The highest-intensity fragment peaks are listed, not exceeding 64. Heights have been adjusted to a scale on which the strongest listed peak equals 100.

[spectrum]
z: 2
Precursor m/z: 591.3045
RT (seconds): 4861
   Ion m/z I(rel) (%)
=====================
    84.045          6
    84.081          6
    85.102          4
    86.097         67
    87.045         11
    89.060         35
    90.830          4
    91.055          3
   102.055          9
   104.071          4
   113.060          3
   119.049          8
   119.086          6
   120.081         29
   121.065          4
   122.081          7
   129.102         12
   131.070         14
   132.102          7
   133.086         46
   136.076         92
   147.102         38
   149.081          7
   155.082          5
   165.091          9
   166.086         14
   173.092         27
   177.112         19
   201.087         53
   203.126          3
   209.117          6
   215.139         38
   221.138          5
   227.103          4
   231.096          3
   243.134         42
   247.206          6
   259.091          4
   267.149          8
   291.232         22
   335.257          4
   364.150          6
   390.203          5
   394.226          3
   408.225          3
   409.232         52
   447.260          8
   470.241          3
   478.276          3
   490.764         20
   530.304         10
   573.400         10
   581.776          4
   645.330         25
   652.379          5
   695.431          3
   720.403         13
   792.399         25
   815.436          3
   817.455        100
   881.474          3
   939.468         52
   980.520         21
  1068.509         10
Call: IEFFDQNRL (good)
Modified residues: none
Chemical formula: C54H80N14O16
Theoretical neutral mass: 1180.5877 Da
Explained intensity: 31%
Cleavages seen: 6 of 8
From protein: Polycomb complex protein BMI-1 (BMI1, P35226)
Position in protein: 135-143
Organism: Homo sapiens
Precursor neutral mass: 1180.594 Da
Order taken from the database: Q6-R8
Matched peaks:
mz,ion
86.097,imm(L/I)
939.468,y7
243.134,b2
215.139,a2
120.081,imm(F)
645.330,y5
792.399,y6
530.304,y4
1068.509,y8
102.055,imm(E)
132.102,y1
84.045,imm(E-H2O)
390.203,b3
470.241,y7²⁺

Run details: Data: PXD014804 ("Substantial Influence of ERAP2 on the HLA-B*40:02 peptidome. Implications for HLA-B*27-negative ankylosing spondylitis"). The analysed material came from Homo sapiens. Experimental condition: strain: HMy2.C1R transfected with HLA-B*40:02; material: B lymphoblastoid cells; extract: HLA class I-bound peptides (W6/32 immunoaffinity, acid elution). Digestion protocol: none (no protease). Acquired on Q Exactive with HCD.